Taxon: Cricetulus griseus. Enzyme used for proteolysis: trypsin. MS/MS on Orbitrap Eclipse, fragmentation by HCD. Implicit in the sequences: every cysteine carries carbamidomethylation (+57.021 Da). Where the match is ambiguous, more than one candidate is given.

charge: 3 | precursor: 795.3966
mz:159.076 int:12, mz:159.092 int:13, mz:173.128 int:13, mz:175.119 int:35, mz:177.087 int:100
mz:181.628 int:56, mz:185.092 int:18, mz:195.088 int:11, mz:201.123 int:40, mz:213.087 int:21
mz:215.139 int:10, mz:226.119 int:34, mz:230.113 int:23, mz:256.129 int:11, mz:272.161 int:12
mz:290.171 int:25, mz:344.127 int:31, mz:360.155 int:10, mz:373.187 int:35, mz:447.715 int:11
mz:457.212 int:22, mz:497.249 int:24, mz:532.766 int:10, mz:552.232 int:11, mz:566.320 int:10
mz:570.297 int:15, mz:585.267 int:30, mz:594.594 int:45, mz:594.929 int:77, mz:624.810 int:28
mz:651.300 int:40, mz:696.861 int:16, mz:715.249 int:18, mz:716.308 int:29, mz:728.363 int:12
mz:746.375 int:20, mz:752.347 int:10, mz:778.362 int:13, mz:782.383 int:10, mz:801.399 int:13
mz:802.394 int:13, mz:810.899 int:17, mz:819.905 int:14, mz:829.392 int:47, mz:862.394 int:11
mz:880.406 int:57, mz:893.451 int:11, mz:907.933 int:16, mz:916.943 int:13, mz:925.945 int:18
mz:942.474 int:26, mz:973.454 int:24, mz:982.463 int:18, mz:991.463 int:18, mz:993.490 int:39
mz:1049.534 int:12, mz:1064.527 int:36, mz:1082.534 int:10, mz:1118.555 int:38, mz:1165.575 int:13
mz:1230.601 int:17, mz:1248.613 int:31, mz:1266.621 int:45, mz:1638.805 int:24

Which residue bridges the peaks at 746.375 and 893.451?
A residue mass of 147.068, that of phenylalanine (F), matches the observed gap of 147.076.

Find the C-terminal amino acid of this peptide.
Residue: alanine (A).

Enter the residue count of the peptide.
22 residues.

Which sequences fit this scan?
  GHNGWVTQIATTPQFPDMILSA [0.99]

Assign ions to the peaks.
y2-H2O (159.076); imm W (159.092); internal VT-CO (173.128); y2 (177.087); internal PD-CO (185.092); b2 (195.088); internal VT (201.123); internal PD (213.087); internal PQ (226.119); internal TQ (230.113); y3-H2O (272.161); y3 (290.171); internal PDM (344.127); internal FPD (360.155); internal PQF (373.187); internal PDMI (457.212); b9^2+ (497.249); b10^2+ (532.766); b5 (552.232); internal PDMIL (570.297); internal PQFPD (585.267); b12-H2O^2+ (624.810); b6 (651.300); internal PQFPDM (716.308); y7-H2O (728.363); y7 (746.375); b7 (752.347); b15-H2O^2+ (810.899); b15^2+ (819.905); b8-H2O (862.394); b8 (880.406); y8 (893.451); b17-H2O^2+ (916.943); b17^2+ (925.945); b18-H2O^2+ (982.463); b18^2+ (991.463); b9 (993.490); b10 (1064.527); y10 (1118.555); b11 (1165.575); b12-H2O (1248.613); b12 (1266.621); b15 (1638.805)

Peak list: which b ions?
b2, b5, b6, b7, b8, b9, b10, b11, b12, b15, b17 and b18.

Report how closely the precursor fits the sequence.
m/z (calc) = 795.3950; error = +2.1 ppm.

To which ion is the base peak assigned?
It is y2 at m/z 177.087: the last 2 residues (SA), charge 1+.